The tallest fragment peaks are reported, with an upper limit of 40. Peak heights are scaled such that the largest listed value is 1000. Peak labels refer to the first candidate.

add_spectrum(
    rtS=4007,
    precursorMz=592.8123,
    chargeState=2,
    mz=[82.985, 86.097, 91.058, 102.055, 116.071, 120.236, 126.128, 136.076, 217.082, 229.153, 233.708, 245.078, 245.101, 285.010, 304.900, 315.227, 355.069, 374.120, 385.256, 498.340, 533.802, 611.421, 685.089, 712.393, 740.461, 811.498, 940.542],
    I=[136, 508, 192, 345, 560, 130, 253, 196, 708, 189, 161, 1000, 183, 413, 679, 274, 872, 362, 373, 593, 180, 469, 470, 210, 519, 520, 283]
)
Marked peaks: [(116.071, "y(1)"), (229.153, "y(2)"), (385.256, "y(3)"), (498.340, "y(4)"), (611.421, "y(5)"), (740.461, "y(6)"), (811.498, "y(7)"), (940.542, "y(8)"), (245.078, "b(2)"), (374.120, "b(3)"), (217.082, "a(2)"), (86.097, "imm. L/I"), (102.055, "imm. E")]
Top hit: DEEAELLRLP (confidence 99%)
Chemical formula: C51H85N13O19 | Theoretical neutral mass: 1183.6085 Da | Bonds covered: 8 of 9 | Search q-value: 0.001 | Observed mass: 1183.610 Da | Order not shown by the fragments: D1-E2

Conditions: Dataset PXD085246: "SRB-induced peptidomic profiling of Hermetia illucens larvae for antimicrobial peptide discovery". This sample is of Hermetia illucens origin. The study looks for antimicrobial peptides that black soldier fly larvae make when challenged with the sulfate-reducing bacterium Desulfovibrio vulgaris. Fifth-instar larvae injected with D. vulgaris were compared with untreated control larvae by peptidomics, and upregulated peptides were screened as antimicrobial candidates. Sample conditions: material: whole larvae; time: fifth-instar larvae, 24 h after challenge; treatment: untreated control; extract: 8 M urea lysate, ultrafiltration filtrate (peptides). The peptides under study were measured in the absence of a protease digestion step. Spectra were recorded on Q Exactive HF-X using HCD fragmentation.